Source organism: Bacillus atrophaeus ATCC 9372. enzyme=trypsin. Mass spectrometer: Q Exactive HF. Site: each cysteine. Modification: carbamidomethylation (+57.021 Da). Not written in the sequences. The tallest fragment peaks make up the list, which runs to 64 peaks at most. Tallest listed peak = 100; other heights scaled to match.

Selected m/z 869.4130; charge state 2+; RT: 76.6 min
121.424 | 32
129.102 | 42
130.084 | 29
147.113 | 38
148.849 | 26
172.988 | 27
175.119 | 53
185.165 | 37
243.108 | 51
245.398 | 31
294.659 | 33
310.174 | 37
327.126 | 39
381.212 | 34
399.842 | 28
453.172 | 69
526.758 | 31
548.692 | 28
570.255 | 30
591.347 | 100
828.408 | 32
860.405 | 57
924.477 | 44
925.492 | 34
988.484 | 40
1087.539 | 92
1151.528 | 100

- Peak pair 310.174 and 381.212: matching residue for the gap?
  The residue matching the gap of 71.038 is alanine (A), residue mass 71.037.

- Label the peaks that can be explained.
  y1 +K = 147.11; y2 +Y = 310.17; y3 +A = 381.21; y5 +PL = 591.35; y8 +SYM(ox) = 988.48; y9 +Y = 1151.53; b2 +QN = 243.11; y1-H2O = 129.10; y1-NH3 = 130.08; y8-CH4SO = 924.48; y9-CH4SO = 1087.54; b3-NH3 = 327.13; b6-NH3 = 570.26; parent-H2O++ = 860.41

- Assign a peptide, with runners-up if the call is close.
  QNTSGVYSYM(ox)PLAYK (prob. 99%)